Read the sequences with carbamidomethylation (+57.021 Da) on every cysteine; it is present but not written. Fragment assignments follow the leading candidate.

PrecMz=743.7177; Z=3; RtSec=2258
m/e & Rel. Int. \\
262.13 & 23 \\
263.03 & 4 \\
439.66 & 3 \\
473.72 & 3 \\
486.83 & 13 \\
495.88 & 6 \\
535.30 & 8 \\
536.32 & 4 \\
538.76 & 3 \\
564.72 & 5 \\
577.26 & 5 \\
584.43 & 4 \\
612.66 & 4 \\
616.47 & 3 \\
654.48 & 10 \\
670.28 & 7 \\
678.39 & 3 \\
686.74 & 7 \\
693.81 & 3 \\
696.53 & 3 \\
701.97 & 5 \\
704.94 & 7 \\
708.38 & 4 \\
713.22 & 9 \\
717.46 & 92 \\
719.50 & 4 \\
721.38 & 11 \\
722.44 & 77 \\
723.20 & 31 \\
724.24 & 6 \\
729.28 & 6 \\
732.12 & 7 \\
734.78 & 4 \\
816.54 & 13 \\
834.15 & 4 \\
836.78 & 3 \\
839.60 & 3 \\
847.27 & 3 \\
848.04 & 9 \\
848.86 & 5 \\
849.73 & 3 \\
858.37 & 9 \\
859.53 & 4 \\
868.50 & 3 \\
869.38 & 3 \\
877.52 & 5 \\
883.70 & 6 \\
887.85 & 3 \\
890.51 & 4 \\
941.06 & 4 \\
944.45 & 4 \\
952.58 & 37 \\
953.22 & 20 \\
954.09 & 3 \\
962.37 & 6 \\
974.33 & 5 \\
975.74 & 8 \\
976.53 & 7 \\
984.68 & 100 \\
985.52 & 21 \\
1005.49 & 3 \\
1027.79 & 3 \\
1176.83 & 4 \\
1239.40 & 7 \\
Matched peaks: y2 +SR (262.13), y5 +GTD (535.30), y6 +W (721.38), y7 +H (858.37), y8 +M[Oxidation] (1005.49), y9++ +A (538.76), y10 +Y (1239.40), b6 (678.39), b8 +AK (877.52), b9++ +I (495.88), b14++ (848.04), b17++ +GTD (984.68), b9-H2O++ (486.83), b17-H2O++ (975.74)
Match: TLRGHLAKIYAM[Oxidation]HWGTDSR
Confidence in the match: confident
Not ruled out: nothing close
Elemental formula: C98H153N31O27S | Error: +1.8 ppm | Cleavages seen: 9 of 18 | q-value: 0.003 | Observed mass: 2228.131 Da

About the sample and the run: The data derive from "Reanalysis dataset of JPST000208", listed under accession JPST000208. Origin (species): Homo sapiens. Experimental condition: material: cultured cells; health: colorectal cancer; mixed cell lines: SW480 (non-metastatic) and SW620 (metastatic). Digestion protease: trypsin. Instrument = LTQ Orbitrap Velos. MS2 resolution: low (0.5 m/z tolerance).